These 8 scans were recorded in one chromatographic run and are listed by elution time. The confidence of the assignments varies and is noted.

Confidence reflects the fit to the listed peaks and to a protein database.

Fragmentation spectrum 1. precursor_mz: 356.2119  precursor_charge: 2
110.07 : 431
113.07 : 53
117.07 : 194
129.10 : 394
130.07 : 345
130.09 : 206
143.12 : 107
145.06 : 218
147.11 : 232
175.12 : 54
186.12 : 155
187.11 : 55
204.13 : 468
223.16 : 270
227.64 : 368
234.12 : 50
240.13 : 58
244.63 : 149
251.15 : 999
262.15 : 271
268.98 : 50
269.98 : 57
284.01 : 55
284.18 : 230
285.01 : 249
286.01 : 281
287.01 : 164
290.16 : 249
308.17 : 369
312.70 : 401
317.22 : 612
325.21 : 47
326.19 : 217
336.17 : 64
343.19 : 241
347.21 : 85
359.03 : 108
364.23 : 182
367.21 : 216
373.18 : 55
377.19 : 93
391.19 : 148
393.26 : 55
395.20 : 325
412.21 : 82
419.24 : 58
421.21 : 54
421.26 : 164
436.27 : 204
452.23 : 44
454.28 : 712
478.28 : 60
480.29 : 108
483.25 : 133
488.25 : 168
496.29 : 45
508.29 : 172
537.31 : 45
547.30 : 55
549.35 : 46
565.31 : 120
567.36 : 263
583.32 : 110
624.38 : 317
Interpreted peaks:
110.07 → immonium H
117.07 → a2
129.10 → y1-18
130.09 → y1-17
145.06 → b2
147.11 → y1
186.12 → y2-18
187.11 → y2-17
204.13 → y2
223.16 → LH-28 internal
227.64 → y4(2+)
240.13 → b3-18
251.15 → LH internal
284.18 → y5(2+)
308.17 → GLH internal
312.70 → y6(2+)
317.22 → y3
347.21 → p-18(2+)
364.23 → LHL internal
367.21 → a4
377.19 → b4-18
395.20 → b4
436.27 → y4-18
454.28 → y4
480.29 → a5
508.29 → b5
537.31 → a6
547.30 → b6-18
565.31 → b6
567.36 → y5
624.38 → y6
Putative IDs: {"SGLHLGK": "high, 99%"}
Molecular formula: C31H54N10O9; Order taken from the database: none

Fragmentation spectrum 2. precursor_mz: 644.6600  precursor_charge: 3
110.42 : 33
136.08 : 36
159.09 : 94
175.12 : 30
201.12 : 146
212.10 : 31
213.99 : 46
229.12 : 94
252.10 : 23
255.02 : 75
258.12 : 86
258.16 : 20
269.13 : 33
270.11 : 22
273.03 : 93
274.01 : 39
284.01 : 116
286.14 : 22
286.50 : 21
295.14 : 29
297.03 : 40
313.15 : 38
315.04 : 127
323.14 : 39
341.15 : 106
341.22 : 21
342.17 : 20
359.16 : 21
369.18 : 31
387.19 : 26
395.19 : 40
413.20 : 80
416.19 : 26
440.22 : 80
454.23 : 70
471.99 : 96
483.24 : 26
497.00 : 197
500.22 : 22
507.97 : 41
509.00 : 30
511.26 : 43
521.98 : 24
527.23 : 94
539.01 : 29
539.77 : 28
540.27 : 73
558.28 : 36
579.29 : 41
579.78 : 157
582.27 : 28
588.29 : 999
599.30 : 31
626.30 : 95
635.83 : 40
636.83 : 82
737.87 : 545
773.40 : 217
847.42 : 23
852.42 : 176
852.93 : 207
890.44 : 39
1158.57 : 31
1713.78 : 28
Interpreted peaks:
159.09 → immonium W
175.12 → y1
201.12 → a2
212.10 → NP internal
229.12 → b2
258.12 → AW internal
269.13 → PGN internal
286.14 → b3
359.16 → EGTA internal
369.18 → b4-18
387.19 → b4
416.19 → GTAW internal
440.22 → b5-18
454.23 → y10(2+)
483.24 → y5
511.26 → y11(2+)
539.77 → y12(2+)
540.27 → y6
579.78 → y13-17(2+)
588.29 → y13(2+)
626.30 → b6-18
737.87 → y15(2+)
773.40 → y16(2+)
852.42 → y18(2+)
852.93 → y18(2+) M+1
890.44 → y10-17
1158.57 → y13-17
Putative IDs: {"VEGTAWLPGNPGGRGHGGGR": "high, 99%"}
Molecular formula: C82H126N30O25; Order taken from the database: V1-E2, W6-L7, P11-R14, H16-G19

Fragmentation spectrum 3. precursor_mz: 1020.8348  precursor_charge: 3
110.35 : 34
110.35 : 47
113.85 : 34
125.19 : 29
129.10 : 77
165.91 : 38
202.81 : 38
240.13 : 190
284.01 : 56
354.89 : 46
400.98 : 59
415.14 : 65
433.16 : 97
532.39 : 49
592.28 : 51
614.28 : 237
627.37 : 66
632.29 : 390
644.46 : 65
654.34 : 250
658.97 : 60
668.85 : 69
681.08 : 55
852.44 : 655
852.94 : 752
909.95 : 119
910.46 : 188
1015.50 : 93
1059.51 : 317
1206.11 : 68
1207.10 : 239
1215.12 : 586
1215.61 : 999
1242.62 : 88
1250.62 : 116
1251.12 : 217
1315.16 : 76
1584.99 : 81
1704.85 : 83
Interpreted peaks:
415.14 → b4-18
433.16 → b4
614.28 → b6-18
632.29 → b6
654.34 → y7
852.44 → y16(2+)
852.94 → y16(2+) M+1
909.95 → y17(2+)
910.46 → y17(2+) M+1
1059.51 → y20(2+)
1206.11 → y23-18(2+)
1215.12 → y23(2+)
1250.62 → y24(2+)
1251.12 → y24(2+) M+1
Putative IDs: {"SSEEKAPTLPSDN(deam)HRVEGTAWLPGNPGGR": "fairly high, 90%"}
Molecular formula: C130H202N40O46; Order taken from the database: S1-E4, P7-L9, P10-D12, H14-L22, P23-R29

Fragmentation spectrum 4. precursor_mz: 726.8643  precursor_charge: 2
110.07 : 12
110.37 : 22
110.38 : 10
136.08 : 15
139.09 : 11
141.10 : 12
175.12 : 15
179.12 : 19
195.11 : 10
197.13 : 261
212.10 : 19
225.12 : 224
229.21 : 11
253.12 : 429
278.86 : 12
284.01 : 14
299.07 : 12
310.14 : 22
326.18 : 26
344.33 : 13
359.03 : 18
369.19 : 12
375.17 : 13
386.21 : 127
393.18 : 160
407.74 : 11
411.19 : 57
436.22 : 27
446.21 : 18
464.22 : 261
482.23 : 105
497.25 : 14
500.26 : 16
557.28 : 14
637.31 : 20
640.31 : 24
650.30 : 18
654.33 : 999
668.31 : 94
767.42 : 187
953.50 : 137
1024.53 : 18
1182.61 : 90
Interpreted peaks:
175.12 → y1
212.10 → NP internal
253.12 → b2-18
310.14 → b3-18
369.19 → y4-17
386.21 → y4
411.19 → b4-18
482.23 → b5-18
500.26 → y5
557.28 → y6
637.31 → y7-17
654.33 → y7
668.31 → b6-18
767.42 → y8
953.50 → y9
1024.53 → y10
1182.61 → y12
Putative IDs: {"(ac)-VEGTAWLPGNPGGR": "high, 99%"}
Molecular formula: C64H97N19O20; Order taken from the database: V1-E2, G3-T4, P11-G13

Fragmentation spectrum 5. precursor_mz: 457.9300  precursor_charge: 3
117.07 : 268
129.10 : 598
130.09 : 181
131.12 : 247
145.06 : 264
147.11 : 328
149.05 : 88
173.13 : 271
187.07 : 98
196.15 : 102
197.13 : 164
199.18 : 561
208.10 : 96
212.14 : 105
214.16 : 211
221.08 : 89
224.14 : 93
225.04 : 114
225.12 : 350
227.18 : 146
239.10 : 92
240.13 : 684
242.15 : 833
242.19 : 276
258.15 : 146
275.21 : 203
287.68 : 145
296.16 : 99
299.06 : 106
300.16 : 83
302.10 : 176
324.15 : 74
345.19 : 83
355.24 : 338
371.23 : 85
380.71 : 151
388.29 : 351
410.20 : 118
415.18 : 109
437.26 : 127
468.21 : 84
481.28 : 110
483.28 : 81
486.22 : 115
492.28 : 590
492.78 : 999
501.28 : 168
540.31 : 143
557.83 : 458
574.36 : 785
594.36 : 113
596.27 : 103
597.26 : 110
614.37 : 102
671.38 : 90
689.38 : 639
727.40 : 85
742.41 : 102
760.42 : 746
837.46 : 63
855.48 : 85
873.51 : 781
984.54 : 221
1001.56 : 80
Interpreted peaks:
117.07 → a2
129.10 → y1-18
130.09 → y1-17
145.06 → b2
147.11 → y1
187.07 → AN(deam) internal
199.18 → II-28 internal
214.16 → IQ-28 internal
227.18 → II internal
240.13 → b3-18
242.15 → IQ internal
242.19 → LK internal
258.15 → b3
275.21 → y2
287.68 → y5(2+)
300.16 → LAN(deam) internal
302.10 → N(deam)GE internal
345.19 → y6(2+)
355.24 → IIQ internal
371.23 → b4
380.71 → y7(2+)
388.29 → y3
415.18 → N(deam)GEL internal
437.26 → y8(2+)
481.28 → b5-18
492.28 → y9-18(2+)
492.78 → y9-17(2+)
501.28 → y9(2+)
557.83 → y10(2+)
574.36 → y5
594.36 → b6-18
614.37 → y11(2+)
671.38 → y6-18
689.38 → y6
742.41 → y7-18
760.42 → y7
873.51 → y8
984.54 → y9-17
1001.56 → y9
Putative IDs: {"GSIIQLAN(deam)GELKK": "fairly high, 90%"}
Molecular formula: C60H106N16O20; Order taken from the database: G1-S2, G9-E10

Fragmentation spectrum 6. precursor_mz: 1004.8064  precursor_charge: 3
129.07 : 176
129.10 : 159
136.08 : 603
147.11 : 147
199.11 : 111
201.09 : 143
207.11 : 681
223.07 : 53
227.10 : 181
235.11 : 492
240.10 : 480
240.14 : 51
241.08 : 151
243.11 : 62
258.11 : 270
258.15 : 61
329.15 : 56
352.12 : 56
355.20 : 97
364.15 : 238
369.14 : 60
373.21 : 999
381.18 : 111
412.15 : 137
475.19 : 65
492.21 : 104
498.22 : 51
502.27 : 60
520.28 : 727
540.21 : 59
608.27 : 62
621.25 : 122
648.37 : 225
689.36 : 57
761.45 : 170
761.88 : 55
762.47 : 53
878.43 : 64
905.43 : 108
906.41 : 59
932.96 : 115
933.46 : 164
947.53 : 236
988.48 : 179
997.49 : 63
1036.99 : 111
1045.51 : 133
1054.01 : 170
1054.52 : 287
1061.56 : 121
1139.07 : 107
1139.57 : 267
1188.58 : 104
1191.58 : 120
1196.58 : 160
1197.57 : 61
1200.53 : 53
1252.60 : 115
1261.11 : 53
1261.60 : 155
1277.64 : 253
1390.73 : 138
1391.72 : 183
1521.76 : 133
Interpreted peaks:
129.10 → y1-18
136.08 → immonium Y
147.11 → y1
199.11 → PE-28 internal
201.09 → AE internal
207.11 → a2
227.10 → PE internal
235.11 → b2
240.10 → EQ-18 internal
243.11 → NQ internal
258.11 → EQ internal
258.15 → y2-18
329.15 → AEQ internal
355.20 → y3-18
364.15 → b3
373.21 → y3
475.19 → b4-17
492.21 → b4
502.27 → y4-18
520.28 → y4
621.25 → b5
648.37 → y5
761.45 → y6
932.96 → y17(2+)
933.46 → y17(2+) M+1
947.53 → y8
988.48 → y18-17(2+)
1045.51 → y19-17(2+)
1054.01 → y19(2+)
1054.52 → y19(2+) M+1
1061.56 → y9
1139.07 → y21(2+)
1139.57 → y21(2+) M+1
1196.58 → y22(2+)
1252.60 → y23-17(2+)
1261.11 → y23(2+)
1261.60 → y23(2+) M+1
1277.64 → y11
1390.73 → y12
1521.76 → y13
Putative IDs: {"YAEQEN(deam)GINQGSAQMLSENGELKFPEK": "medium, 80%", "YAEQENGINQ(deam)GSAQMLSENGELKFPEK": "very low, 10%"}

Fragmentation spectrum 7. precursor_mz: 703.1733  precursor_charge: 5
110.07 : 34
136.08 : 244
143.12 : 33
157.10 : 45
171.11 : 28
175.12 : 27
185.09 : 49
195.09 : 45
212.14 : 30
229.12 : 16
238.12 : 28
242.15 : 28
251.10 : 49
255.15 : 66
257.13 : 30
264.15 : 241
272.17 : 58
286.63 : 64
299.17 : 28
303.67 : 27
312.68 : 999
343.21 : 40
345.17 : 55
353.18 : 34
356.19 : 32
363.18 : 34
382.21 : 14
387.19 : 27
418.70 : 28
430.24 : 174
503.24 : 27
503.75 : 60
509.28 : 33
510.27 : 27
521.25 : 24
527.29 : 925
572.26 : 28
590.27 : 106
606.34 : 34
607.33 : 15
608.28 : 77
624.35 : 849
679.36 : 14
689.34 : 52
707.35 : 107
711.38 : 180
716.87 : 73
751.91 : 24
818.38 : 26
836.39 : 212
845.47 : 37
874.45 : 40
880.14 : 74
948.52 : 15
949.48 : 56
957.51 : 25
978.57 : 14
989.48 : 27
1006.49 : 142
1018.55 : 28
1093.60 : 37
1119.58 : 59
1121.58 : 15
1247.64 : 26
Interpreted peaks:
110.07 → immonium H
136.08 → immonium Y
143.12 → LG-28 internal
157.10 → SP-28 internal
171.11 → LG internal
175.12 → y1
185.09 → SP internal
195.09 → b2
229.12 → VE internal
242.15 → LQ internal
251.10 → YS internal
255.15 → y2-17
257.13 → QQ internal
264.15 → y5(2+)
272.17 → y2
299.17 → GLQ internal
303.67 → y6-18(2+)
312.68 → y6(2+)
343.21 → y3
345.17 → b4-18
353.18 → PPSA internal
356.19 → y7(2+)
363.18 → b4
387.19 → TGLD internal
418.70 → b9(2+)
430.24 → y4
503.24 → b6-18
503.75 → b11(2+)
509.28 → y5-18
510.27 → y5-17
521.25 → b6
527.29 → y5
590.27 → b7-18
606.34 → y6-18
607.33 → y6-17
608.28 → b7
624.35 → y6
679.36 → a8
689.34 → b8-18
707.35 → b8
711.38 → y7
716.87 → b15(2+)
818.38 → b9-18
836.39 → b9
874.45 → y8
880.14 → b27(3+)
949.48 → b10
989.48 → y9
1006.49 → b11
1119.58 → b12
1247.64 → b13
Putative IDs: {"HGPAGTSVELGLQQGIGLHKALSTGLDYSPPSAPR": "high, 99%"}
Molecular formula: C154H247N45O49; Order taken from the database: H1-G2, P3-A4, G5-T6, Q14-G15, I16-L26

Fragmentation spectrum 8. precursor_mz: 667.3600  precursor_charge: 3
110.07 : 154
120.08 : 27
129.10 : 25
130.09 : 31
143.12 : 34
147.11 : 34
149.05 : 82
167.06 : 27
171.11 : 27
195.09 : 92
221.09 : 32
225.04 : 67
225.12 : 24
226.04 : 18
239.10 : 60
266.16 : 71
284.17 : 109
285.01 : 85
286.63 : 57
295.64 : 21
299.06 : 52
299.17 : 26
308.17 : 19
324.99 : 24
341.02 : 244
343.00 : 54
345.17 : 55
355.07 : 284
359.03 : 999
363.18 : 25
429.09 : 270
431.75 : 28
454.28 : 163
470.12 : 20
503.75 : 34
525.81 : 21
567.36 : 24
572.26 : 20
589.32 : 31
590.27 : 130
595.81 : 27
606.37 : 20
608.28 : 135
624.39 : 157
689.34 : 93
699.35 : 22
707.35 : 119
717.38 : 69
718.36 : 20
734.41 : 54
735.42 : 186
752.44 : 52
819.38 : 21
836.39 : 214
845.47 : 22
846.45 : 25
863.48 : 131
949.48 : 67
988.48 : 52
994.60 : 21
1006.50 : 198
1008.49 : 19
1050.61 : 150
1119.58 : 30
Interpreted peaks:
110.07 → immonium H
129.10 → y1-18
130.09 → y1-17
143.12 → LG-28 internal
147.11 → y1
171.11 → LG internal
195.09 → b2
266.16 → y2-18
284.17 → y2
295.64 → b7-18(2+)
299.17 → GLQ internal
308.17 → GLH internal
345.17 → b4-18
363.18 → b4
454.28 → y4
503.75 → b11(2+)
525.81 → y10(2+)
567.36 → y5
590.27 → b7-18
608.28 → b7
624.39 → y6
689.34 → b8-18
707.35 → b8
735.42 → y7-17
752.44 → y7
836.39 → b9
845.47 → y17-18(2+)
863.48 → y8-17
949.48 → b10
988.48 → b11-18
1006.50 → b11
1050.61 → y10
1119.58 → b12
Putative IDs: {"HGPAGTSVELGLQQGIGLHK as its M+1 isotope": "fairly high, 90%"}
Molecular formula: C87H143N27O27; Order taken from the database: H1-G2, P3-A4, G5-S7, G17-L18

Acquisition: Sampled organism(s): Homo sapiens. Digested with trypsin. Precursors were fragmented using HCD.